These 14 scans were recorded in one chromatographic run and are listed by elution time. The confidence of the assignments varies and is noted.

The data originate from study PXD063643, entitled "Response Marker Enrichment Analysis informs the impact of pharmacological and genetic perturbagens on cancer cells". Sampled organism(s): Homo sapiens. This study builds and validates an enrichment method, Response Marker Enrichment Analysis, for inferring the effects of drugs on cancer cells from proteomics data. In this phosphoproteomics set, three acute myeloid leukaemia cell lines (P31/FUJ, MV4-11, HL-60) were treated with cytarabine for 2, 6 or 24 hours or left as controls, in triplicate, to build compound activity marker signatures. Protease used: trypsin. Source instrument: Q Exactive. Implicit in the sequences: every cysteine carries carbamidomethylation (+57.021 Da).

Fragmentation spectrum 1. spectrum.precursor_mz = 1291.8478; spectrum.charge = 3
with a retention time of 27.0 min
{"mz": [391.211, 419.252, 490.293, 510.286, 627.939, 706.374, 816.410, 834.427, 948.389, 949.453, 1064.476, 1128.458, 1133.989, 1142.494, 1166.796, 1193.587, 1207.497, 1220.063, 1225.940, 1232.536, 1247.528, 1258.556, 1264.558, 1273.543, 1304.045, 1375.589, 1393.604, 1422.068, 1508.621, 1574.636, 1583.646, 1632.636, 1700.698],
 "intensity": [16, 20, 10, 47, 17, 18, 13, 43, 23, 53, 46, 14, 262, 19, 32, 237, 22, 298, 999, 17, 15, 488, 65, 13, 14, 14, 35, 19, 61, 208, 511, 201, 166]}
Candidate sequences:
1) FKPHPS[Phospho]NMMSKLSS[Phospho]EDEEEDEAEDDQSEASGKK selected as M+2 (15%)
2) FKPHPS[Phospho]NMMSKLS[Phospho]SEDEEEDEAEDDQSEASGKK selected as M+2 (15%)
3) FKPHPS[Phospho]NMMS[Phospho]KLSSEDEEEDEAEDDQSEASGKK selected as M+2 (15%)
4) FKPHPSNMMS[Phospho]KLSS[Phospho]EDEEEDEAEDDQSEASGKK selected as M+2 (15%)
Peak annotations for the first candidate:
  419.25 y4
  490.29 y5
  510.29 b4
  706.37 y7
  816.41 y8-H2O
  834.43 y8
  948.39 y17++
  949.45 y9
  1064.48 y10
  1247.53 y12-NH3
  1264.56 y12
  1375.59 y13-H2O
  1393.60 y13
  1508.62 y14
  1632.64 y29-H3PO4++

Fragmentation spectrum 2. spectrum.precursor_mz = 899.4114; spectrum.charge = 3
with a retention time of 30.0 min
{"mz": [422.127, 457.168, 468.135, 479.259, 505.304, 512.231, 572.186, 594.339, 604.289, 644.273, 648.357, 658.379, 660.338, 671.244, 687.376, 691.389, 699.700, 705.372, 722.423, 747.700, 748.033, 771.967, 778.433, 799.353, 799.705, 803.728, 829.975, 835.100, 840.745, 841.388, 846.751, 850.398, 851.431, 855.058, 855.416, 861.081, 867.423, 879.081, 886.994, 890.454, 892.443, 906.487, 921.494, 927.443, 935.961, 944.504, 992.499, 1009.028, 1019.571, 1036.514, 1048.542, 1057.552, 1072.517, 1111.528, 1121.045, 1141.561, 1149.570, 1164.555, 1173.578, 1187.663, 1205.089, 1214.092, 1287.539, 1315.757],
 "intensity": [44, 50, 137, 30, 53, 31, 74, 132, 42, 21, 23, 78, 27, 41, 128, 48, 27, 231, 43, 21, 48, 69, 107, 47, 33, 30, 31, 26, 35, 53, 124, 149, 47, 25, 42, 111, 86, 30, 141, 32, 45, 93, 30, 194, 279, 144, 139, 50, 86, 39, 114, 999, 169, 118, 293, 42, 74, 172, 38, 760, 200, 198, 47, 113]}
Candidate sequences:
1) NS[Phospho]SSPCISGTTHTLHDSSVASIETK (30%)
2) NSS[Phospho]SPCISGTTHTLHDSSVASIETK (30%)
3) NSSS[Phospho]PCISGTTHTLHDSSVASIETK (25%)
Peak annotations for the first candidate:
  648.36 y6
  855.42 y16-NH3++
  892.44 y17++
  921.49 y9
  927.44 y18-NH3++
  935.96 y18++
  992.50 y19++
  1036.51 y10
  1072.52 y20++
  1121.05 y21++
  1164.56 y22++
  1173.58 y11

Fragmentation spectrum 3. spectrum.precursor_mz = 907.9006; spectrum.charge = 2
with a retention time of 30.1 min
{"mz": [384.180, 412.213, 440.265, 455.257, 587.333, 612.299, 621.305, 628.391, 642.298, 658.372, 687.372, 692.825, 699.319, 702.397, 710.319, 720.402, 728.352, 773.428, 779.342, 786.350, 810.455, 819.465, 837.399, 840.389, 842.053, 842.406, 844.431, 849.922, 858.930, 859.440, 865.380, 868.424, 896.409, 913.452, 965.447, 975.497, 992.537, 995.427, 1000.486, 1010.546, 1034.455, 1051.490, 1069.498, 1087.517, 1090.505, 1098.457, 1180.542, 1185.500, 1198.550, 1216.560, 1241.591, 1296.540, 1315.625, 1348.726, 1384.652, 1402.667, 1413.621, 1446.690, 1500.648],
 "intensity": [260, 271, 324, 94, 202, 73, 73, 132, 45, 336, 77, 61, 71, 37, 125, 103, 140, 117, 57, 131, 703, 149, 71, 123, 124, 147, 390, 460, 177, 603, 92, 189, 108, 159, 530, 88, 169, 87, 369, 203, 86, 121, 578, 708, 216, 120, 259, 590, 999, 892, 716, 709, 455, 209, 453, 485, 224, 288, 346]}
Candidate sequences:
1) SGVASVESSS[Phospho]GEAFHVGK (95%)
Monoisotopic mass: 1813.7884 Da
Precursor mass error: -1.0 ppm
Cleavages seen: 9 of 17
Termini: one end was not made by the enzyme
Peak annotations:
  440.27 y4
  587.33 y5
  612.30 b7-H2O
  658.37 y6
  786.35 y15++
  844.43 y8
  858.93 precursor-H3PO4++
  913.45 y9-H3PO4
  1000.49 y10-H3PO4
  1087.52 y11-H3PO4
  1098.46 y10
  1185.50 y11
  1216.56 y12-H3PO4
  1296.54 y12-H2O
  1315.63 y13-H3PO4
  1402.67 y14-H3PO4
  1413.62 y13
  1500.65 y14

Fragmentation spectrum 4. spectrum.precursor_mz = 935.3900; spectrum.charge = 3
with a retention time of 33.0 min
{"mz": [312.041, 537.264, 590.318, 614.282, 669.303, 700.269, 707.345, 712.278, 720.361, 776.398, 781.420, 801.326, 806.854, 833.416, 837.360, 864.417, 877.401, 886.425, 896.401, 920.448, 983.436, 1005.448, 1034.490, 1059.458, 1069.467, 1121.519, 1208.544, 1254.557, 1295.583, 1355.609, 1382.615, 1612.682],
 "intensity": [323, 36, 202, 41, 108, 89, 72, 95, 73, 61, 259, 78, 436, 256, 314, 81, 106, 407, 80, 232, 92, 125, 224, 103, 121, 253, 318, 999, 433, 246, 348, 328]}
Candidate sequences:
1) APPS[Phospho]PSTTSSNNNSSSSSNSGWDQLSK (60%)
2) APPSPST[Phospho]TSSNNNSSSSSNSGWDQLSK (10%)
3) APPSPS[Phospho]TTSSNNNSSSSSNSGWDQLSK (10%)
Peak annotations for the first candidate:
  590.32 y5
  700.27 b7-H2O
  776.40 y6
  801.33 b8-H2O
  833.42 y7
  920.45 y8
  1034.49 y9
  1121.52 y10
  1208.54 y11
  1295.58 y12
  1382.62 y13

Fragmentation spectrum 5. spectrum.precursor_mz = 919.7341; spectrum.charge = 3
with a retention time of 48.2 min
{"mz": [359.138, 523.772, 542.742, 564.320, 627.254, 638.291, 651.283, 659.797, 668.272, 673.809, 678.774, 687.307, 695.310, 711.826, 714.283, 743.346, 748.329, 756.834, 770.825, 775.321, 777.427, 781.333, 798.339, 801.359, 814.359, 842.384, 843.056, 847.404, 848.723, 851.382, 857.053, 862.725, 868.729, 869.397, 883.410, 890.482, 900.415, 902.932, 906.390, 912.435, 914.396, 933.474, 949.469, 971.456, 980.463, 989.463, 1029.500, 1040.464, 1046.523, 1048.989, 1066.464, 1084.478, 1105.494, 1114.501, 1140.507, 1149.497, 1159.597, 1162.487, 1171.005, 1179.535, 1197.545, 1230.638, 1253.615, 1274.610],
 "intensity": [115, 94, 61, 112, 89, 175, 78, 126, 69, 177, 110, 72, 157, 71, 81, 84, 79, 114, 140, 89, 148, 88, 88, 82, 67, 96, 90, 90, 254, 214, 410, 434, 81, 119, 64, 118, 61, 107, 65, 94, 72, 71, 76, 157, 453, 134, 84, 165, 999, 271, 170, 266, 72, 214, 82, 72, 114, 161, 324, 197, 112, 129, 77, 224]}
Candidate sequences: none found

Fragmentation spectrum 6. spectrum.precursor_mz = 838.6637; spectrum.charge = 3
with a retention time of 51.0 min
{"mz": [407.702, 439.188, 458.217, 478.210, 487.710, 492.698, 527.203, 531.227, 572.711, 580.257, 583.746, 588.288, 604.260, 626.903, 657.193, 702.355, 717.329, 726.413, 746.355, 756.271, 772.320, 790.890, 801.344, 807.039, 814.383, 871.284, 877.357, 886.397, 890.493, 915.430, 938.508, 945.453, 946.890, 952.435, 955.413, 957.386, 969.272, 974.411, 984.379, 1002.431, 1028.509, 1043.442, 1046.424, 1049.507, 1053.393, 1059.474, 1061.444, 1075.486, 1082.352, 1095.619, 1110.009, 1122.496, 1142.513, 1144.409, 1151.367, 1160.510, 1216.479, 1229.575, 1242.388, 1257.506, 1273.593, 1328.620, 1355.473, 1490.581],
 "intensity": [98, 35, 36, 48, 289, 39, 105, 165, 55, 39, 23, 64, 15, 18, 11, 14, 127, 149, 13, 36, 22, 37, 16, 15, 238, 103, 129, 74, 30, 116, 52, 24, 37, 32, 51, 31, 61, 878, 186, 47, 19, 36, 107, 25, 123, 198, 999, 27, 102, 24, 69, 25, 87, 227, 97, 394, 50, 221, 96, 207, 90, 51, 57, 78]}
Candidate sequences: no reliable match

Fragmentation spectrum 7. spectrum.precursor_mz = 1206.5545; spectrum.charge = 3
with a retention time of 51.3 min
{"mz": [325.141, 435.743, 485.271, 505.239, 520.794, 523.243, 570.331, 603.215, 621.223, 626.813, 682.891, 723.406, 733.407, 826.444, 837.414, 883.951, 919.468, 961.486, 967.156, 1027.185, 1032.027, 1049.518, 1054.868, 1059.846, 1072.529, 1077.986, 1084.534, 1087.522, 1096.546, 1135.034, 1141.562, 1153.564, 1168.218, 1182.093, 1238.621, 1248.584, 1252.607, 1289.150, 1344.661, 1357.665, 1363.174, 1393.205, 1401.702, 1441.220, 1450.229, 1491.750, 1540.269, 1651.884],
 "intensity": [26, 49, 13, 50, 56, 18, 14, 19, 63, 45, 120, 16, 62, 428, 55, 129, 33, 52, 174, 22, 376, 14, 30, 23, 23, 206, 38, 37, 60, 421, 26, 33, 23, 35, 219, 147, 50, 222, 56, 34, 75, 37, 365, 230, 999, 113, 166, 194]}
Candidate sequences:
1) T[Phospho]ASTPTPPQT[Phospho]GGGLEPQAN[Deamidated]GETPQVAVIVRPDDR (90%)
Monoisotopic mass: 3616.6448 Da
Precursor mass error: -0.9 ppm
Cleavages seen: 12 of 33
Peak annotations:
  435.74 y7++
  485.27 y8++
  520.79 y9++
  570.33 y10++
  621.22 b6-H2O
  682.89 y12++
  733.41 y13++
  826.44 y15++
  883.95 y16++
  919.47 y17++
  1032.03 y19++
  1096.55 y20++
  1238.62 y24++
  1441.22 y28-H3PO4++
  1491.75 y29-H3PO4++
  1540.27 y30-H3PO4++
  1651.88 y15

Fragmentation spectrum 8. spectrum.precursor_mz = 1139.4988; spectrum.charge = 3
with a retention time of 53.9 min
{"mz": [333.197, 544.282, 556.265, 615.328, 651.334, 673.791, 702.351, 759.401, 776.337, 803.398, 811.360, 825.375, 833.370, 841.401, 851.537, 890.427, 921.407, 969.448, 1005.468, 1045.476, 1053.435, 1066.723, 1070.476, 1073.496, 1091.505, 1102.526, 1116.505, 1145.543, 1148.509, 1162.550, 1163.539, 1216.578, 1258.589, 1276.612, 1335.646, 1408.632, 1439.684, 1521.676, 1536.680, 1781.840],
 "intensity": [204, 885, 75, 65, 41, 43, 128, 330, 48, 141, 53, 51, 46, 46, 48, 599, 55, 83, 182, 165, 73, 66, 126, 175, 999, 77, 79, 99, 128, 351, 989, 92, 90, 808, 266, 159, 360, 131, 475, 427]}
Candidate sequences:
1) RMQEMIARMQAQMQM[Oxidation]QMQGGDGDGGALGHHV selected as M+1 (15%)
2) RMQEMIARMQAQM[Oxidation]QMQMQGGDGDGGALGHHV selected as M+1 (15%)
3) RMQEMIARMQAQMQMQM[Oxidation]QGGDGDGGALGHHV selected as M+1 (15%)
Peak annotations for the first candidate:
  1070.48 b17++
  1073.50 y12-H2O
  1091.51 y12
  1148.51 y13
  1258.59 b10-NH3

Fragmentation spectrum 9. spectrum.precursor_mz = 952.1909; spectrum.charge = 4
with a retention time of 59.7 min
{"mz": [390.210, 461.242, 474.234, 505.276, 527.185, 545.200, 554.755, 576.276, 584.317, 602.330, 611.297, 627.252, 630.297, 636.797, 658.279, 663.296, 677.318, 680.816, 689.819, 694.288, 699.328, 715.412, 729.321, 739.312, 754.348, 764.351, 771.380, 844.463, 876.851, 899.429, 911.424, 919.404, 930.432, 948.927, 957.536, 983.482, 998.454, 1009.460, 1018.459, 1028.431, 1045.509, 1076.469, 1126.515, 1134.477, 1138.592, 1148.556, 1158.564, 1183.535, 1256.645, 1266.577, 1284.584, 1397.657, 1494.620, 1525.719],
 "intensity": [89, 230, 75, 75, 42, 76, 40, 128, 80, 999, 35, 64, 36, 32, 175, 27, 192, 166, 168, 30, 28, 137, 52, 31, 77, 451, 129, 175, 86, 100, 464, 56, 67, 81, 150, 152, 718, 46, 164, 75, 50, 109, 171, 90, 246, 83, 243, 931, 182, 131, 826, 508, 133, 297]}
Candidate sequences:
1) STST[Phospho]PNVHMVSTTAPM[Oxidation]DSNLIQLTGQSFSTDAAGSR (30%)
2) S[Phospho]TSTPNVHMVSTTAPM[Oxidation]DSNLIQLTGQSFSTDAAGSR (25%)
3) STS[Phospho]TPNVHMVSTTAPM[Oxidation]DSNLIQLTGQSFSTDAAGSR (10%)
4) S[Phospho]TSTPNVHM[Oxidation]VSTTAPMDSNLIQLTGQSFSTDAAGSR (5%)
Peak annotations for the first candidate:
  390.21 y4
  461.24 y5
  554.76 y11-H2O++
  576.28 y6
  677.32 y7
  699.33 y14++
  739.31 b14-NH3++
  754.35 y15-H2O++
  764.35 y8
  911.42 y9
  998.45 y10
  1126.52 y11
  1134.48 b10
  1183.54 y12
  1266.58 y13-H2O
  1284.58 y13
  1397.66 y14
  1494.62 b14
  1525.72 y15

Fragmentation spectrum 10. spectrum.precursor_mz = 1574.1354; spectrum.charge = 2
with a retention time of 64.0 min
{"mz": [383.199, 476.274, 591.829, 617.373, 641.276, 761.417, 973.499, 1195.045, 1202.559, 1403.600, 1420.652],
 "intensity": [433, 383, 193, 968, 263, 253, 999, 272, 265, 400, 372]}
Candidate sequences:
1) LEPGLDEEDT[Phospho]DFEEEDDNPDWVSELK selected as M+2 (60%)
Peak annotations:
  476.27 y4
  641.28 int. PGLDEE
  761.42 y6
  973.50 y8
  1202.56 y10

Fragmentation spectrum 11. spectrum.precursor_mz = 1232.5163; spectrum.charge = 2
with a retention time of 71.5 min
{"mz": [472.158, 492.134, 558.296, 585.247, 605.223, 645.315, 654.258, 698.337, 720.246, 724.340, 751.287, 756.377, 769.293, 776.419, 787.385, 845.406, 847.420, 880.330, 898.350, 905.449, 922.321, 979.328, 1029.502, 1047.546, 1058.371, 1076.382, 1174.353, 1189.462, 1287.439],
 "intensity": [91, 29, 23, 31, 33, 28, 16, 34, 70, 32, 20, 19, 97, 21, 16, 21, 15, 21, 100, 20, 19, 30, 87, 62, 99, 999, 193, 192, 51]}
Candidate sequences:
1) FLSSVELEAAELPGSDDLS[Phospho]DEC selected as M+1 (85%)
Monoisotopic mass: 2462.0084 Da
Cleavages seen: 5 of 21
Peak annotations:
  492.13 y4-H3PO4
  585.25 int. PGSDDL
  605.22 y5-H3PO4
  645.32 b6-H2O
  720.25 y6-H3PO4
  776.42 b7
  905.45 b8
  922.32 y8-H3PO4
  979.33 y9-H3PO4
  1047.55 b10
  1076.38 y10-H3PO4
  1174.35 y10
  1189.46 y11-H3PO4
  1287.44 y11

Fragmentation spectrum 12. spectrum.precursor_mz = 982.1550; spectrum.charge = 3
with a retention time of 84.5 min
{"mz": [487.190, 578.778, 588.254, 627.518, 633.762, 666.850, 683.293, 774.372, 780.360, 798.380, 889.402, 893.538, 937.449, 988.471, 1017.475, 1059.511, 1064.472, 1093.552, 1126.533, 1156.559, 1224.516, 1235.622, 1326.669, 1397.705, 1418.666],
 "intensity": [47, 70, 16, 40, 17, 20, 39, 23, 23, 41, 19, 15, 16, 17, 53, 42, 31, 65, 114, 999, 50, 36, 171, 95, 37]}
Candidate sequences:
1) ASQS[Phospho]MPTIPALALSVAGIPGLDEANTSPR (30%)
2) AS[Phospho]QSMPTIPALALSVAGIPGLDEANTSPR (25%)
3) ASQSMPT[Phospho]IPALALSVAGIPGLDEANTSPR (20%)
4) ASQSMPTIPALALS[Phospho]VAGIPGLDEANTSPR (10%)
Peak annotations for the first candidate:
  578.78 y11++
  774.37 y7
  798.38 b8-H3PO4
  889.40 y8
  1059.51 y10
  1156.56 y11
  1326.67 y13
  1397.71 y14

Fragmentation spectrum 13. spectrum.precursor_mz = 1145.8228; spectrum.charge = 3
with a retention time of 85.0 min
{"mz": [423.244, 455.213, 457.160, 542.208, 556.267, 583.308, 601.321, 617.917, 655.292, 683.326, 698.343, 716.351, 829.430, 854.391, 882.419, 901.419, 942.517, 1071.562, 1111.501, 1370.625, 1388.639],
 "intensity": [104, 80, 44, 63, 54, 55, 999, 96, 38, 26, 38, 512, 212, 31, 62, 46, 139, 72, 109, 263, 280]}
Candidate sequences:
1) LWTLS[Phospho]ANDM[Oxidation]EDDSMDLIDSDELLDPEDLK selected as M+1 (20%)
2) LWTLSANDM[Oxidation]EDDS[Phospho]MDLIDSDELLDPEDLK selected as M+1 (20%)
3) LWT[Phospho]LSANDM[Oxidation]EDDSMDLIDSDELLDPEDLK selected as M+1 (10%)
4) LWT[Phospho]LSANDMEDDSM[Oxidation]DLIDSDELLDPEDLK selected as M+1 (10%)
Peak annotations for the first candidate:
  455.21 int. LDPE
  457.16 int. DPED
  583.31 y5-H2O
  601.32 y5
  698.34 y6-H2O
  716.35 y6
  829.43 y7
  942.52 y8
  1071.56 y9
  1370.63 y12-H2O
  1388.64 y12

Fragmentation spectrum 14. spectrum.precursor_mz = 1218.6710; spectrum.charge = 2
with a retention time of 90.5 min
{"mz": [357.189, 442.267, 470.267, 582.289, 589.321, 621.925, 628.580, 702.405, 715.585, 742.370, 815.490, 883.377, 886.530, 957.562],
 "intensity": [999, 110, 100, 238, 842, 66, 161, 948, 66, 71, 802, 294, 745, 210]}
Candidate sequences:
1) LVTS[Phospho]PNFVVTQALVALLADKGAK selected as M+1 (25%)
2) LVTSPNFVVT[Phospho]QALVALLADKGAK selected as M+1 (25%)
3) LVT[Phospho]SPNFVVTQALVALLADKGAK selected as M+1 (5%)
Peak annotations for the first candidate:
  589.32 y6
  702.41 y7
  815.49 y8
  886.53 y9